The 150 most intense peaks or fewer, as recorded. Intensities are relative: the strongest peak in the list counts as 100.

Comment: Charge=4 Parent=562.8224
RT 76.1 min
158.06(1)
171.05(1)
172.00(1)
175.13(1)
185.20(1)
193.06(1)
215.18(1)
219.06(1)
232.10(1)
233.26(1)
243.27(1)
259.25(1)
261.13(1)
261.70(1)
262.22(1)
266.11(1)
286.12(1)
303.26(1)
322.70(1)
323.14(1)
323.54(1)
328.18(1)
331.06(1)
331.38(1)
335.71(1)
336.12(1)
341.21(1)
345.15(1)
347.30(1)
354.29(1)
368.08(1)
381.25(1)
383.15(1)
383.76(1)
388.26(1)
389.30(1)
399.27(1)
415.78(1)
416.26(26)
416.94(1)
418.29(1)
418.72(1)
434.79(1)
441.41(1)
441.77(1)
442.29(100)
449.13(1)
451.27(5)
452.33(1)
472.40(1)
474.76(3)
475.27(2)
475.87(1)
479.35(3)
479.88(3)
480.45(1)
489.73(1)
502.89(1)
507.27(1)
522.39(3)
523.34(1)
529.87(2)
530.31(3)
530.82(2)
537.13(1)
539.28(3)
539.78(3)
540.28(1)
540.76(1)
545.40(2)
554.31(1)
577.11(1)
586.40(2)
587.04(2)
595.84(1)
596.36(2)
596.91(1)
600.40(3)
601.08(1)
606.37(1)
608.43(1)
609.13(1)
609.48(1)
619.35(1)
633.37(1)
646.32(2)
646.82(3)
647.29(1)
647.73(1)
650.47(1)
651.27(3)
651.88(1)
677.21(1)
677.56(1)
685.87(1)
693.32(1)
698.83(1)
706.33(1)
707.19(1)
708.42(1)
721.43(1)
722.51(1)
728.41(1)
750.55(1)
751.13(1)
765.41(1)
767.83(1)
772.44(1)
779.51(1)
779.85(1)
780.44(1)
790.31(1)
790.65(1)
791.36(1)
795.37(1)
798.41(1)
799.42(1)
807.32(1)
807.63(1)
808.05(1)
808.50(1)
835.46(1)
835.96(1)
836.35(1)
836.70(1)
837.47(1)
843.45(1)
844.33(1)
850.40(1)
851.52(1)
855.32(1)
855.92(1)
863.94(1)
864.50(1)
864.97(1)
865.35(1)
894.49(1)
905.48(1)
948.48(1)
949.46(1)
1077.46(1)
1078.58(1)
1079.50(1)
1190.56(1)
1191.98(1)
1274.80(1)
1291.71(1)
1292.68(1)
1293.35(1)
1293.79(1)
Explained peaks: 451.27 y1, 522.39 y2, 479.35 y7²⁺, 529.87 y8²⁺, 651.27 y10²⁺, 474.76 b6²⁺, 539.28 b7²⁺, 646.82 b9²⁺, 452.33 y1 M+1, 523.34 y2 M+1
First choice: (+304.21)-TGDQELEITPPAGLAK(+304.21)
Match probability: 90%
Alternatives: none
Monoisotopic mass: 2247.2608 Da | Mass error: -0.1 ppm | Explained intensity: 12% | Bonds covered: 6 of 15 | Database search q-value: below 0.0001 | Protein match: Aminopeptidase N (KY5_7107c, A0A291QL00) | Residues: 104-119 | Taxon: Streptomyces formicae | Precursor neutral mass: 2247.260 Da | Order not shown by the fragments: T1-L6, P10-L14

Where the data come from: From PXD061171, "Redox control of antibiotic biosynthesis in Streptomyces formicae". Sample origin: Streptomyces formicae. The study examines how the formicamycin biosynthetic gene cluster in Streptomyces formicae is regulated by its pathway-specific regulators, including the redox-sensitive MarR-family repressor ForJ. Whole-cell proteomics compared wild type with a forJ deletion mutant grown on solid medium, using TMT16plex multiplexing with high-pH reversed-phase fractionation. Conditions of this sample: material: whole-cell biomass; medium: SFM agar; time: 5 days growth. Peptides were produced with trypsin as the protease. Tandem mass spectra were obtained on Orbitrap Eclipse by means of CID fragmentation. Expect fragment mass errors of up to 0.5 m/z.